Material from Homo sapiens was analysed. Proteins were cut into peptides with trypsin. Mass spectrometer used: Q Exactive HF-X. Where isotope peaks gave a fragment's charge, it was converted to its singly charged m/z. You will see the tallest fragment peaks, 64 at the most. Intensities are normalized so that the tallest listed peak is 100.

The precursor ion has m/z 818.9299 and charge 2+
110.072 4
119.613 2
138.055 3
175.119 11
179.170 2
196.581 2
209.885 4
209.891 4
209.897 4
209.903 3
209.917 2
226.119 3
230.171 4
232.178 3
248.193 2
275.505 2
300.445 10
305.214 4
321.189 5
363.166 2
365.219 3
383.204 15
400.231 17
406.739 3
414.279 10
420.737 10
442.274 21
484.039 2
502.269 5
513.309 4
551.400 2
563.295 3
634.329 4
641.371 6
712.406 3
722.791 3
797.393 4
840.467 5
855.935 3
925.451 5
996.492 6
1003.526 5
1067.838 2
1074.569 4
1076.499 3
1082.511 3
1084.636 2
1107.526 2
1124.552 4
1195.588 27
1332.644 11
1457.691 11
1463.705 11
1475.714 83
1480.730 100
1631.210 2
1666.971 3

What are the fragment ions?
175.119 = y1 +R | 400.231 = y4 +PGA | 563.295 = y5 +Y | 634.329 = y6 +A | 797.393 = y7 +Y | 925.451 = y8 +Q | 996.492 = y9 +A | 1124.552 = y10 +Q | 1195.588 = y11 +A | 442.274 = b1 +(tmtpro)-H | 513.309 = b2 +A | 641.371 = b3 +Q | 712.406 = b4 +A | 840.467 = b5 +Q | 1003.526 = b6 +Y | 502.269 = b6++ | 1074.569 = b7 +A | 383.204 = y4-NH3 | 1107.526 = y10-NH3 | 414.279 = a1 | 226.119 = int. PGA | 363.166 = int. AQY | 110.072 = Imm-H | 305.214 = whole tag

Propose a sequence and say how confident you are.
(tmtpro)-HAQAQYAYPGAR
Probability correct: 99%
Other contenders: -